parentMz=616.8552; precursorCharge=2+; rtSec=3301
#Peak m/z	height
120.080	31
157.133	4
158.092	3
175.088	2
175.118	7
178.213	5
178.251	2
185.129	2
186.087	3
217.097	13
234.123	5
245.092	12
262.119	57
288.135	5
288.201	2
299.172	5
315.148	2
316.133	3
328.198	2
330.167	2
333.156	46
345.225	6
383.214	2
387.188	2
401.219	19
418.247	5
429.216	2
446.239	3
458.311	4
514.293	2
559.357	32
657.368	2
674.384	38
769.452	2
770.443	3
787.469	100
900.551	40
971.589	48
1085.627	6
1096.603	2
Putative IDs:
1) FNAILDTLGIR (firm, 99%)
Molecular formula: C56H93N15O16; Mass error: +2.7 ppm; Intensity explained: 90%; Backbone bonds with an ion: 10 of 10; Neutral mass: 1231.696 Da; Residues whose order the peaks leave open: none
Annotated peaks: 175.118 -> y1 | 288.201 -> y2 | 345.225 -> y3 | 458.311 -> y4 | 559.357 -> y5 | 674.384 -> y6 | 787.469 -> y7 | 900.551 -> y8 | 971.589 -> y9 | 1085.627 -> y10 | 262.119 -> b2 | 333.156 -> b3 | 446.239 -> b4 | 158.092 -> y1-NH3 | 328.198 -> y3-NH3 | 769.452 -> y7-H2O | 770.443 -> y7-NH3 | 245.092 -> b2-NH3 | 315.148 -> b3-H2O | 316.133 -> b3-NH3 | 429.216 -> b4-NH3 | 234.123 -> a2 | 418.247 -> a4 | 157.133 -> int AI-CO | 185.129 -> int AI | 186.087 -> int NA | 299.172 -> int NAI | 330.167 -> int LDT | 387.188 -> int DTLG | 120.080 -> immonium F

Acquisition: The sample analysed here came from Pyropia haitanensis. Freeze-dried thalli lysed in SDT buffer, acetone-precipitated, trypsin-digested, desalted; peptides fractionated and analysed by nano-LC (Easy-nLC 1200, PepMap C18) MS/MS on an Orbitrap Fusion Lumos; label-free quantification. Sample details: material: thalli; treatment: hydrated (control). enzyme=trypsin. MS instrument: Orbitrap Fusion Lumos | fragmentation: HCD.